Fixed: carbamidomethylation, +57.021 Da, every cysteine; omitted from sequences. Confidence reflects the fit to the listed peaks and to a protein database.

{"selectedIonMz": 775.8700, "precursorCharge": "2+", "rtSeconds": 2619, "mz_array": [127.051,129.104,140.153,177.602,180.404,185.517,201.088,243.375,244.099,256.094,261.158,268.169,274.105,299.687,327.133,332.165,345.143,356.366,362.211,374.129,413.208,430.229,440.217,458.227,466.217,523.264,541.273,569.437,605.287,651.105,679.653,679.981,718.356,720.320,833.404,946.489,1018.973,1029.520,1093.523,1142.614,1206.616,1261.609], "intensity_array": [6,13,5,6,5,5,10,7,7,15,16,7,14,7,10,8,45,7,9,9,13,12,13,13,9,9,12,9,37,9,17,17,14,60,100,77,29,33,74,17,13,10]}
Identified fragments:
* 261.158 = y2 +NK
* 605.287 = y5 +DQT
* 720.320 = y6 +D
* 833.404 = y7 +L
* 946.489 = y8 +I
* 1093.523 = y9 +M[+15.9949]
* 1206.616 = y10 +L
* 274.105 = b3 +GSE
* 345.143 = b4 +A
* 458.227 = b5 +L
* 129.104 = y1-18
* 1029.520 = y9-64
* 1142.614 = y10-64
* 127.051 = b2-18
* 256.094 = b3-18
* 327.133 = b4-18
* 440.217 = b5-18
* 430.229 = a5
* 201.088 = int. EA
* 332.165 = int. ALM[+15.9949]
Assignment: GSEALM[+15.9949]ILDDQTNK
Conf.: 0.90
Modified residues: oxidation on M6; Chemical formula: C63H107N17O26S; Error: -2.5 ppm; Protein: Disabled homolog 2 (DAB2, P98082); Protein positions: 192-205; Species: Homo sapiens; Neutral mass: 1549.725 Da; Residues the ladder does not order: G1-E3, D10-T12, N13-K14

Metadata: This sample is of Homo sapiens origin. Fragmentation type: HCD.